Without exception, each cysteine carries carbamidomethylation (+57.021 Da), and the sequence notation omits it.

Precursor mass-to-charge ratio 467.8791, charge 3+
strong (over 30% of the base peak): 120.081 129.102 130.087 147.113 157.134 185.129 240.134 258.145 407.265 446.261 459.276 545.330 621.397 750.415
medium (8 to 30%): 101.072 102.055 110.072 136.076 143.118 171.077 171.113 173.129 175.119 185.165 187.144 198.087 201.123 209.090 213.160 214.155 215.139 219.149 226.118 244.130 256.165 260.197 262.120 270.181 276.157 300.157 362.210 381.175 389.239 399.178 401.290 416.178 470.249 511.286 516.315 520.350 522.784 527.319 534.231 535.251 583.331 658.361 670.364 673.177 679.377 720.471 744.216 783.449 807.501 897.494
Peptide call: DKGDFGAIVGLEK, carrying an iron(III) ion in place of three protons (+52.911 Da) at an undetermined site (confidence 90%)
Explained peaks: 147.113: y_1, 276.157: y_2, 389.239: y_3, 446.261: y_4, 545.330: y_5, 244.130: b_2, 673.177: b_6, 744.216: b_7, 129.102: y_1-18, 130.087: y_1-17, 258.145: y_2-18, 527.319: y_5-18, 226.118: b_2-18, 270.181: internal IVG, 300.157: internal GLE, 102.055: Imm-E, 120.081: Imm-F

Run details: The sample material stems from Frankia alni ACN14a. Recorded for this sample: strain: ACN14a. The protease used was trypsin. Instrument for these spectra: Q Exactive.